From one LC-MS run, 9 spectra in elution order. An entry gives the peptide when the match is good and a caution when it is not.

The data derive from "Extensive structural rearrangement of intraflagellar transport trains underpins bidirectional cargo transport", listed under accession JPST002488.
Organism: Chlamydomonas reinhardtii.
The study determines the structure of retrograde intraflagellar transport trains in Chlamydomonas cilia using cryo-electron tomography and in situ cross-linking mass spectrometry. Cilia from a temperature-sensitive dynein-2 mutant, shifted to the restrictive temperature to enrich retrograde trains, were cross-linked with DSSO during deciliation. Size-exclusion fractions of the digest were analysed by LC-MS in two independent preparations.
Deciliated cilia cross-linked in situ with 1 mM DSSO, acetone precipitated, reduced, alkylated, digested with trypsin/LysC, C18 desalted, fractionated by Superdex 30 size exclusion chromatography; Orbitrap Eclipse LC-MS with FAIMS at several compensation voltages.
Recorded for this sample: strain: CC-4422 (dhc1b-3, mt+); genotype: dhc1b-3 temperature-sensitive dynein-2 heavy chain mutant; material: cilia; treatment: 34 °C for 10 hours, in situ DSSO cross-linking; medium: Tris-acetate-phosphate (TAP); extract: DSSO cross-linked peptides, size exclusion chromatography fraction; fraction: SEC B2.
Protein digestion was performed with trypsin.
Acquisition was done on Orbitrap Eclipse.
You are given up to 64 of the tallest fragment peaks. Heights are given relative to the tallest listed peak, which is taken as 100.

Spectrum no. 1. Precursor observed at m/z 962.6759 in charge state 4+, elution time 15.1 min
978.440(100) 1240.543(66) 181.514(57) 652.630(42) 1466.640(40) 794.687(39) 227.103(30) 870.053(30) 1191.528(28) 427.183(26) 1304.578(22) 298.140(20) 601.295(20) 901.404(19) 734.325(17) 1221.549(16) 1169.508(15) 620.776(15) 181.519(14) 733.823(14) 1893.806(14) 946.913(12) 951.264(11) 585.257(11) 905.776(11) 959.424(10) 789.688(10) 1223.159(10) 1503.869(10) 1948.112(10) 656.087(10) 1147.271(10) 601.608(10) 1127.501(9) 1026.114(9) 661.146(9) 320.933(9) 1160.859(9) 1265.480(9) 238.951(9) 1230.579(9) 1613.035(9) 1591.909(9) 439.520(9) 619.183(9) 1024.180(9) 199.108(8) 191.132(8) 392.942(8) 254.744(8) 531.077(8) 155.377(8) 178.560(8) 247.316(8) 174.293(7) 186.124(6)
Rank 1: SGPETDREPEAAPEPEAEPGPEAGPEPEAHGEPEAER
Confidence in the match: 60%
Other contenders: none
Peaks accounted for: y19++ 978.440; b12 1240.543; y19+++ 652.630; b14 1466.640; y23+++ 794.687; PE internal 227.103; y25+++ 870.053; y23++ 1191.528; EPEA internal 427.183; y25++ 1304.578; PEA internal 298.140; y5 601.295; y17++ 901.404; b14++ isotope 734.325; y11 1221.549; b11 1169.508; b12++ 620.776; b14++ 733.823; b18++ 946.913; b11++ 585.257; PE-CO internal 199.108

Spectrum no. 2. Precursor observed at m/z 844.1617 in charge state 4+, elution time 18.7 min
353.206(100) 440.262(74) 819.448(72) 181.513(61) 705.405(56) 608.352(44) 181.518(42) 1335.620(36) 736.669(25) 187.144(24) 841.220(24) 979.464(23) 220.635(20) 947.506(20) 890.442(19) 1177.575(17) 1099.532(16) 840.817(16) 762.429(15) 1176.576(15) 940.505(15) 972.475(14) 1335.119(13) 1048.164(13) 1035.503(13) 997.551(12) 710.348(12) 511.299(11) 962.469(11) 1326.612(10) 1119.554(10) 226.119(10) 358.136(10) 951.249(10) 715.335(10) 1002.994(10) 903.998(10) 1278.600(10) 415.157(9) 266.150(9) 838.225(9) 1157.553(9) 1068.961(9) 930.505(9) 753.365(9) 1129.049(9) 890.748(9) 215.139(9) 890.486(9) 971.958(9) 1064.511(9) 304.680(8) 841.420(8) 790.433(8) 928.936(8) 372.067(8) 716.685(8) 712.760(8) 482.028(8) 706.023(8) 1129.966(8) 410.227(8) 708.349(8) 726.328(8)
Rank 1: TLPQLHKLDNDDIGSMYQGAGGDGAGGPPAPPAR
Confidence in the match: 90%
Other contenders: none
Backbone bonds with an ion: 12 of 33; Taxon: Chlamydomonas reinhardtii
Peaks accounted for: y7++ 353.206; y4 440.262; y9 819.448; y7 705.405; y6 608.352; b27++ isotope 1335.620; a2 187.144; y4++ 220.635; y11 947.506; y14 isotope 1177.575; b20++ 1099.532; y8 762.429; y14 1176.576; b27++ 1335.119; b18++ 1035.503; y5 511.299; b17-H2O++ 962.469; b27-NH3++ 1326.612; y13 1119.554; PQ internal 226.119; PPA internal 266.150; b2 215.139; y10 890.486; y6++ 304.680; y9++ 410.227

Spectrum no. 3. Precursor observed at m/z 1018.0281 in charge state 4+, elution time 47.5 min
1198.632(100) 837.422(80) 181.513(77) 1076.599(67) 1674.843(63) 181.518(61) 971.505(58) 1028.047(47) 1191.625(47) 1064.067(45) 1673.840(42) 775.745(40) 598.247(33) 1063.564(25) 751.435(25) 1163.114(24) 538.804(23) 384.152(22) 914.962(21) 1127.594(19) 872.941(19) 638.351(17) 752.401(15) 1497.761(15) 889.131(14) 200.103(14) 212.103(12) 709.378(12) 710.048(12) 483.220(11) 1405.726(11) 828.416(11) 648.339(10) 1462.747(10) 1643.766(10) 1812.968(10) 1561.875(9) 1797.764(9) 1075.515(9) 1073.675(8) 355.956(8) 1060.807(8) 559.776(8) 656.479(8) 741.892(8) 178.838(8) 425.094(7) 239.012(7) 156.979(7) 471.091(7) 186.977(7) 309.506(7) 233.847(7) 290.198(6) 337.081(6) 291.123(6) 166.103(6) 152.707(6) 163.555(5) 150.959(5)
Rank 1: VKSPSQAEISSNPREFALLAQAAPNGDVDPEVLSQYIK
Confidence in the match: 90%
Other contenders: none
Backbone bonds with an ion: 13 of 37; Taxon: Chlamydomonas reinhardtii
Peaks accounted for: b23++ 1198.632; y15++ 837.422; y9 1076.599; y15 isotope 1674.843; b18++ 971.505; b19++ 1028.047; y10 1191.625; b20++ isotope 1064.067; y15 1673.840; b22+++ 775.745; PNGDVD internal 598.247; b20++ 1063.564; y6 751.435; b22++ 1163.114; y9++ 538.804; PNGD internal 384.152; b17++ 914.962; b21++ 1127.594; y16++ 872.941; y5 638.351; QA internal 200.103; NP internal 212.103; b20+++ 709.378; PNGDV internal 483.220; y12 1405.726; y15-H2O++ 828.416; y13 1462.747

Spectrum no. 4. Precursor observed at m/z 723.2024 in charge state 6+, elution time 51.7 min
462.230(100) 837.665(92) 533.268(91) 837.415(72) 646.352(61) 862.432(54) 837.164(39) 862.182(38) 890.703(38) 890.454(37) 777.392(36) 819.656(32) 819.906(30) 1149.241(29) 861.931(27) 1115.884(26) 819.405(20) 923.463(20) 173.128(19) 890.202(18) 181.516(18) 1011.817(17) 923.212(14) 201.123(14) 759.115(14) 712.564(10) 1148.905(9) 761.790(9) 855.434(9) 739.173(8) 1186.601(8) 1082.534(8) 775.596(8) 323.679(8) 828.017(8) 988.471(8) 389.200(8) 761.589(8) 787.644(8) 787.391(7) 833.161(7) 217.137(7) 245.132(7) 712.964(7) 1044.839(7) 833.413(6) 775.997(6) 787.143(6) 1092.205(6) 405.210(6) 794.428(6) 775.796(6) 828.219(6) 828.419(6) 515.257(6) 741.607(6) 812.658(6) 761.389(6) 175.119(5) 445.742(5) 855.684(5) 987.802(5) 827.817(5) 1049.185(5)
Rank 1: SLLPHMLRPINGQEPLEKEDTVREC(cam)MAEAVLMLAGTER
Confidence in the match: 90%
Other contenders: none
Backbone bonds with an ion: 11 of 37; Taxon: Chlamydomonas reinhardtii
Peaks accounted for: y4 462.230; y5 533.268; y6 646.352; y7 777.392; b30+++ isotope 1149.241; b29+++ 1115.884; a2 173.128; b2 201.123; b30+++ 1148.905; b31+++ 1186.601; y6++ 323.679; y7++ 389.200; b28+++ 1092.205; y3 405.210; y5-H2O 515.257; y1 175.119; y8++ 445.742; b27+++ 1049.185

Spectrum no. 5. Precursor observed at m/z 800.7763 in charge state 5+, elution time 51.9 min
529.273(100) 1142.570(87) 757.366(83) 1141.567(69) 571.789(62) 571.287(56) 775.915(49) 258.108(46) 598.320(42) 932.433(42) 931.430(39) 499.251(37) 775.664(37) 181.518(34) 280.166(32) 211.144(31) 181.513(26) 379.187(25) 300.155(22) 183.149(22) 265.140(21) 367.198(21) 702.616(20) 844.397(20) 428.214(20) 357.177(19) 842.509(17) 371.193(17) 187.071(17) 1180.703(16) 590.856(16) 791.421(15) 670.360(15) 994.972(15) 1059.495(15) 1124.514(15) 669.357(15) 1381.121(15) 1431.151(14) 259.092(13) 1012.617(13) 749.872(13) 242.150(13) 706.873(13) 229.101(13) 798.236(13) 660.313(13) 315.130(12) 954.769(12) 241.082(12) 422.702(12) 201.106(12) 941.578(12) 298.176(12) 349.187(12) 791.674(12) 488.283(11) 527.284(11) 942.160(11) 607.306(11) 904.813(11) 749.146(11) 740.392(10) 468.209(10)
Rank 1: ADLQAVAALDAFSAGRDDAEEEEQGEAVPLSSPMPGAER
Confidence in the match: 90%
Other contenders: none
Backbone bonds with an ion: 13 of 38; Taxon: Chlamydomonas reinhardtii
Peaks accounted for: y5 529.273; y11 isotope 1142.570; y7 757.366; y11 1141.567; y11++ isotope 571.789; y11++ 571.287; GEA internal 258.108; b6 598.320; y9 isotope 932.433; y9 931.430; b5 499.251; PLS-H2O internal 280.166; y7++ 379.187; b3 300.155; y5++ 265.140; y8 844.397; b4 428.214; DLQ internal 357.177; AALD internal 371.193; b2 187.071; b7 669.357; AVA internal 242.150; y6 660.313; EQG internal 315.130; y8++ 422.702; PLS internal 298.176; b8 740.392

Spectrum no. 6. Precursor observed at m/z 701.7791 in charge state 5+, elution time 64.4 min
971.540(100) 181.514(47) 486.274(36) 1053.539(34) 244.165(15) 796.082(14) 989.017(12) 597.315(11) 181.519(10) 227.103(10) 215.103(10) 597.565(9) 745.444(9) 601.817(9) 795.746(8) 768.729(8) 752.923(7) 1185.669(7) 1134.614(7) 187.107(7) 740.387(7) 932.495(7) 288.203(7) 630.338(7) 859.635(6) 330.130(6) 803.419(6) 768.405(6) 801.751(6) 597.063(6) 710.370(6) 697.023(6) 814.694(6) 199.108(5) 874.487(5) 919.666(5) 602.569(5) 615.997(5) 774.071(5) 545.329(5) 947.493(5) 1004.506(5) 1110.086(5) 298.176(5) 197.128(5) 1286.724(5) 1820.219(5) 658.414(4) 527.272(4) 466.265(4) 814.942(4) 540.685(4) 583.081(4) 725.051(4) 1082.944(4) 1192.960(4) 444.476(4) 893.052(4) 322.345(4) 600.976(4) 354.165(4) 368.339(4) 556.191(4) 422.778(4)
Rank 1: VDDAIGHLSLLKELDVSGNEITTLPESLSTLPK
Confidence in the match: 90%
Other contenders: none
Backbone bonds with an ion: 14 of 32
Peaks accounted for: y9 971.540; y9++ 486.274; b20++ 1053.539; y2 244.165; b19++ 989.017; PE internal 227.103; b2 215.103; y7 745.444; b14++ 752.923; y11 1185.669; b11 1134.614; a2 187.107; b21+++ 740.387; b3 330.130; PE-CO internal 199.108; y8 874.487; b22+++ 774.071; y5 545.329; b21++ 1110.086; y12 1286.724; y6 658.414

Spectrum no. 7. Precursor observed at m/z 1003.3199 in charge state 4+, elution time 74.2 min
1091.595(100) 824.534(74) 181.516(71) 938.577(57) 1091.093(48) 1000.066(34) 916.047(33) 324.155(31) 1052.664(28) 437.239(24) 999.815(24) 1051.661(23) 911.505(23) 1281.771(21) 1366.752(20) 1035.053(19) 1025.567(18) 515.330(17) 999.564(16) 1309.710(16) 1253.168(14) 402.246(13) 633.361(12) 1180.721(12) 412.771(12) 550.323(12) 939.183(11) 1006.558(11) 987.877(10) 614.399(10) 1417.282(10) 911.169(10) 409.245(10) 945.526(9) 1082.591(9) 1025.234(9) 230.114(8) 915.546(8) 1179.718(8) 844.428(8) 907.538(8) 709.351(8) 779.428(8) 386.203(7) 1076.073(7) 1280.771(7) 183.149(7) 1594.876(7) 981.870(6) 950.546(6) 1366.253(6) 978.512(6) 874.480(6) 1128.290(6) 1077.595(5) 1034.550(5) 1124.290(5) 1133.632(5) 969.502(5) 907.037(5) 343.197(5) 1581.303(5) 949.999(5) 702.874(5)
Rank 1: KGEAPPEPELKDLPGEPIGLLPPELITQLNPIVINIR
Confidence in the match: 90%
Other contenders: none
Backbone bonds with an ion: 14 of 36; Taxon: Chlamydomonas reinhardtii
Peaks accounted for: b21++ isotope 1091.595; y7 824.534; y8 938.577; b21++ 1091.093; PPE internal 324.155; y9 isotope 1052.664; LPPE internal 437.239; y9 1051.661; y4 515.330; y3 402.246; y7++ 412.771; PPELI internal 550.323; y5 614.399; y16++ 915.546; y10 1179.718; b16++ 844.428; y16-NH3++ isotope 907.538; b7 709.351; b4 386.203; y11 1280.771; b20++ 1034.550; b19-NH3++ 969.502; y16-NH3++ 907.037; ITQ internal 343.197; b13++ 702.874

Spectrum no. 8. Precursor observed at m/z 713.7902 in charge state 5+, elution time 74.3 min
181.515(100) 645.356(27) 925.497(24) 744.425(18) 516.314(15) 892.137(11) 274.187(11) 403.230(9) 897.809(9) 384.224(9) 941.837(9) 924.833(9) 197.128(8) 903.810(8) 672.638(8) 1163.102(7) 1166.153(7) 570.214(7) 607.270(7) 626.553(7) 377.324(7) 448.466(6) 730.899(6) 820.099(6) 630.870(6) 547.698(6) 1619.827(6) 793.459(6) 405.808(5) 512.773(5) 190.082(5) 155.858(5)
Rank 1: QVGVPNVVVFLNKEDQVDDKELLELVELEVR
Confidence in the match: 60%
Other contenders: none
Peaks accounted for: y5 645.356; y6 744.425; y4 516.314; y2 274.187; y3 403.230; b4 384.224; y23+++ 924.833; b8 793.459

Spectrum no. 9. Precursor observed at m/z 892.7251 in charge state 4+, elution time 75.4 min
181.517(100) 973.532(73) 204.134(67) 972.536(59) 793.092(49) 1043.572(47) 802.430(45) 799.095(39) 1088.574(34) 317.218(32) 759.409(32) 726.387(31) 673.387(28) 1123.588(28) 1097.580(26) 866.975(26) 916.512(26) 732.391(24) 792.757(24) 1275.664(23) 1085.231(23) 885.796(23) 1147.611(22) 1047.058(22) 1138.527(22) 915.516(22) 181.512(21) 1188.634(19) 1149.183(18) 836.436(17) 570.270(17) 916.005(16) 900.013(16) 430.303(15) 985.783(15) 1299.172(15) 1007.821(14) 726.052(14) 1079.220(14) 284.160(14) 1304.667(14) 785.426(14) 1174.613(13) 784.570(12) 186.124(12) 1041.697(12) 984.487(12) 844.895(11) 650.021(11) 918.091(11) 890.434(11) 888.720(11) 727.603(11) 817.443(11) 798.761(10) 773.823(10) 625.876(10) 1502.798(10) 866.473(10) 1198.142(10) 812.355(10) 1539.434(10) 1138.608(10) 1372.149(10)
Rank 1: LPNPHFTPELSAKVTVVDFTVTMAGLEDQLLGK
Confidence in the match: 99%
Other contenders: none
Backbone bonds with an ion: 15 of 32
Peaks accounted for: y9 isotope 973.532; y2 204.134; y9 972.536; y10 1043.572; y7 802.430; b20-H2O++ 1088.574; y3 317.218; y6 673.387; b20++ 1097.580; b17++ isotope 916.512; y12 1275.664; b19++ 1047.058; y8 915.516; b22-H2O++ 1188.634; b17++ 916.005; y4 430.303; b12 1304.667; y11 1174.613; y2-H2O 186.124; b22+++ 798.761; b16++ 866.473; b21-NH3++ 1138.608